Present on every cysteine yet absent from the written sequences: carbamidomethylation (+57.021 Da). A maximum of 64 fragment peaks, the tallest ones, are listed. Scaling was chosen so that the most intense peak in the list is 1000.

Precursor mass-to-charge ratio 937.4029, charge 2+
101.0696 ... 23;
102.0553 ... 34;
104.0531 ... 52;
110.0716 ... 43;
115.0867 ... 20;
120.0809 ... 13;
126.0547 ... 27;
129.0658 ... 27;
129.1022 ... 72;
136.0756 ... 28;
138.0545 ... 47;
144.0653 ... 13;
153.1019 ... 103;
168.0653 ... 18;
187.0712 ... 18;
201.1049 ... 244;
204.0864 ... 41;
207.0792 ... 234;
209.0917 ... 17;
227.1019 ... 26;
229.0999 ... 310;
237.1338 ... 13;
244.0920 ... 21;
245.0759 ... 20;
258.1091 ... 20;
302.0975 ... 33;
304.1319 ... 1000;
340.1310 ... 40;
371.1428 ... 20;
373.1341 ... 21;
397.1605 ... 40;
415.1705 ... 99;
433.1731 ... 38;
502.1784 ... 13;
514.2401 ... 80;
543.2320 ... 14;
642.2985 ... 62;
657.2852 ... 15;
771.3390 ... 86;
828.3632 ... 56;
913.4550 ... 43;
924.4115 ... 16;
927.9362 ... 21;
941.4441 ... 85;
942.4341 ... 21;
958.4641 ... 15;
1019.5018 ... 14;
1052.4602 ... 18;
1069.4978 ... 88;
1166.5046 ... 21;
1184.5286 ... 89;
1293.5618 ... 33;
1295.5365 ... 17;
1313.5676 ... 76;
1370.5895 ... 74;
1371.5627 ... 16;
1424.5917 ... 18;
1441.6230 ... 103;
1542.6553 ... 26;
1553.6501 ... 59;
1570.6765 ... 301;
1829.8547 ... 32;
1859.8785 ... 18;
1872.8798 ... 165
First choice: NYHVQEGLQDEGAEPMG
Assignment confidence: 0.99
Alternatives: -
Chemical formula: C78H116N22O30S | Matched intensity: 81% | Backbone bonds with an ion: 13 of 16 | Species: Mus musculus | Measured neutral mass: 1872.791 Da | Order not shown by the fragments: N1-H3, M16-G17
Fragment ions:
y3+ 304.1319
PM internal 229.0999
b14+ 1570.6765
PM-CO internal 201.1049
y2+ 207.0792
b13+ 1441.6230
b3+ 415.1705
b10+ 1184.5286
b9+ 1069.4978
b6+ 771.3390
b8+ 941.4441
b4+ 514.2401
b11+ 1313.5676
b12+ 1370.5895
b5+ 642.2985
b14-NH3+ 1553.6501
b7+ 828.3632
imm. M 104.0531
imm. H 110.0716
a8+ 913.4550
b3-H2O+ 397.1605
y4+ 433.1731
imm. E 102.0553
DEG internal 302.0975
imm. Y 136.0756
GA internal 129.0658
EP internal 227.1019
imm. Q 101.0696
QDE internal 373.1341
QD internal 244.0920
b10-H2O+ 1166.5046
DE internal 245.0759
QE internal 258.1091
EG internal 187.0712
b13-NH3+ 1424.5917
EP-H2O internal 209.0917
b8-NH3+ 924.4115
b11++ 657.2852
HV internal 237.1338

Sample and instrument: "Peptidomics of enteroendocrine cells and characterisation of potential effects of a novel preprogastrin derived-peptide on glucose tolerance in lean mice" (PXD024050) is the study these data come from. Source species: Mus musculus. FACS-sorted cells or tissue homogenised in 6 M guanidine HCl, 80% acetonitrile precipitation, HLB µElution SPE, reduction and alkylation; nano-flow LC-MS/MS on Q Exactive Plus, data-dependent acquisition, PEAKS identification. No digest: the peptides were measured without adding a protease.